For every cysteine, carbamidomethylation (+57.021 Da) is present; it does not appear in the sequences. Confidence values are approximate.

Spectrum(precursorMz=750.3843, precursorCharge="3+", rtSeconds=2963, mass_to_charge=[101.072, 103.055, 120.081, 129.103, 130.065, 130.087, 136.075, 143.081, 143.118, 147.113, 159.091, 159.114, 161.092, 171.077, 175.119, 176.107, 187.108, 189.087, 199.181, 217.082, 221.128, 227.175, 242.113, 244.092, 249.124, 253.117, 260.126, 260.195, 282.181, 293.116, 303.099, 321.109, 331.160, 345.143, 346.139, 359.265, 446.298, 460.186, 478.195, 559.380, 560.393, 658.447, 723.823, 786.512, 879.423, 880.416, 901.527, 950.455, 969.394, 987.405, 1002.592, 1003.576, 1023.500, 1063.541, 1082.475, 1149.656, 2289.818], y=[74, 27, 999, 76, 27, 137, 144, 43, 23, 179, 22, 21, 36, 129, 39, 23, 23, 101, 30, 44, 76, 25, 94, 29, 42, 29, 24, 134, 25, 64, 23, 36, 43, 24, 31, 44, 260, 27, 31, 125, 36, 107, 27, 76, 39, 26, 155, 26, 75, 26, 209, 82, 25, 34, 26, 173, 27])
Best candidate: STAAM[Oxidation]STYTGIFTDQVLSVLK
Certainty: confident
Cleavages seen: 15 of 20; Species: Homo sapiens; Measured neutral mass: 2248.131 Da
Fragment ions:
immonium Q 101.072
immonium F 120.081
y1-H2O 129.103
y1-NH3 130.087
immonium Y 136.075
int AA 143.081
y1 147.113
int SV-CO 159.114
a2 161.092
b2-H2O 171.077
int SV 187.108
b2 189.087
int TD 217.082
int FT-CO 221.128
b3-H2O 242.113
int DQ 244.092
int FT 249.124
b3 260.126
y2 260.195
b4 331.160
int TDQ 345.143
y3 359.265
y4 446.298
b5-H2O 460.186
b5 478.195
y5 559.380
y6 658.447
y7 786.512
y8 901.527
b10-H2O 969.394
b10 987.405
y9 1002.592
b11-H2O 1082.475
y10 1149.656

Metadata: Sample: Homo sapiens. Enzymatic digestion was performed using trypsin. Acquired on Q Exactive.